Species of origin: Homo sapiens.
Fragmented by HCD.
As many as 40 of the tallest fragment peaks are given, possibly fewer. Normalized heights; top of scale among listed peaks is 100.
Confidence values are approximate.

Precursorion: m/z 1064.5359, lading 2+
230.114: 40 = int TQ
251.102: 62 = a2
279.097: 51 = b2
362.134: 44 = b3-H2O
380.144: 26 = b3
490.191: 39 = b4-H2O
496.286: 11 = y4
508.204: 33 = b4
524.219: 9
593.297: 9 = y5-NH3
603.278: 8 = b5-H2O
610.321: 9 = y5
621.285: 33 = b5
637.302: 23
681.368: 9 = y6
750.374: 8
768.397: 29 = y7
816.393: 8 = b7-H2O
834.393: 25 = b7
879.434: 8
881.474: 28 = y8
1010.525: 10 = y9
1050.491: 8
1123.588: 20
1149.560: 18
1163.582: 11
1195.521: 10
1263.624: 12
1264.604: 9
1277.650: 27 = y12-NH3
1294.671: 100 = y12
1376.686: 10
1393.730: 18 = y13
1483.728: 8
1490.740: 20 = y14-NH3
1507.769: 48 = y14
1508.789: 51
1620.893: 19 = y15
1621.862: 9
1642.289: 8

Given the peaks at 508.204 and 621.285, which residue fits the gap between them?
For a gap of 113.081, the match is leucine or isoleucine (L/I), with residue mass 113.084.

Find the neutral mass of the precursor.
Multiplying (m/z − 1.00728) by 2 gives a neutral mass of 2127.057 Da.

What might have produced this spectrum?
* DYTQINVGNLELSANHNIL | 99%

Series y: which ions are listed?
y4, y5, y6, y7, y8, y9, y12, y13, y14 and y15.

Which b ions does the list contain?
b2, b3, b4, b5 and b7.

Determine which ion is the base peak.
The m/z 1294.671 peak is y12, meaning the last 12 residues (GNLELSANHNIL), charge 1+.